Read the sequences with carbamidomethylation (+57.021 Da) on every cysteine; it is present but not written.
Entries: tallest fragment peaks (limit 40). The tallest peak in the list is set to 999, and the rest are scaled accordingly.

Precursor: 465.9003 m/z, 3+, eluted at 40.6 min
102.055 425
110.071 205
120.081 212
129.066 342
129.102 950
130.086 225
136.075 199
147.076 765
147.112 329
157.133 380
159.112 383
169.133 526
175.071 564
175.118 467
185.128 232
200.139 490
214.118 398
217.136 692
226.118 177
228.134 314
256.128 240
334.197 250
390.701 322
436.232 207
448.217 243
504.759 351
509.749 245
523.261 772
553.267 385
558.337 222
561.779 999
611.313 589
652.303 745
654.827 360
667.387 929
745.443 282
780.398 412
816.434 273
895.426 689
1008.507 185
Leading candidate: SSVNLDKESFNR, 99%
Modified residues: none
Theoretical neutral mass: 1394.6790 Da
Precursor error: +0.0 ppm
Share of listed intensity explained: 60%
Bonds covered: 10 of 11
Observed mass: 1394.679 Da
Order not shown by the fragments: F10-N11
Interpreted peaks: 102.055 [imm. E], 120.081 [imm. F], 147.076 [a2], 175.071 [b2], 175.118 [y1], 200.139 [NL-CO internal], 214.118 [VN internal], 228.134 [NL internal], 256.128 [b3-H2O], 390.701 [y6++], 436.232 [y3], 448.217 [y7++], 504.759 [y8++], 523.261 [y4], 553.267 [y9-NH3++], 561.779 [y9++], 611.313 [y10++], 652.303 [y5], 654.827 [y11++], 780.398 [y6], 895.426 [y7], 1008.507 [y8]

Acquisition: The material is from Marchantia polymorpha. The proteins underwent trypsin digestion. MS2 spectra: HCD, acquired on Q Exactive Plus.